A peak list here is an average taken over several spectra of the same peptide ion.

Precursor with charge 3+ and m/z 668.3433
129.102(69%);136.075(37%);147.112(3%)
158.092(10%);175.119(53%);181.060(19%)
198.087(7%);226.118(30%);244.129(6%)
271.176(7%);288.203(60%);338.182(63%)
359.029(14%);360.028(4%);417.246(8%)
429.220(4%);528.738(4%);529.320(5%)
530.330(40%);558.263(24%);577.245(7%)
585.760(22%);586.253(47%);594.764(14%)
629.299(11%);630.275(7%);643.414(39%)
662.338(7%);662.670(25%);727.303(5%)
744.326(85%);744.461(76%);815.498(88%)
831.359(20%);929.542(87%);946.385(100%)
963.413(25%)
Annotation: 175.119 y1; 288.203 y2; 417.246 y3; 530.330 y4; 643.414 y5; 744.461 y6; 815.498 y7; 929.542 y8; 529.320 y9++; 429.220 b4; 558.263 b5; 629.299 b6; 744.326 b7; 831.359 b8; 946.385 b9; 594.764 b11++; 158.092 y1-NH3; 271.176 y2-NH3; 727.303 b7-NH3; 528.738 b10-H2O++; 585.760 b11-H2O++; 586.253 b11-NH3++; 662.338 p-H2O+++; 662.670 p-NH3+++; 244.129 internal DK
Ranking:
1) RGQSEADSDKNATILELR	confident
Calculated mass: 2002.0079 Da
Explained intensity: 75%
Cleavages seen: 14 of 17
Order not fixed by the main ion series: R1-S4

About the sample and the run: The sample analysed here came from Homo sapiens. Peptides were fragmented with HCD.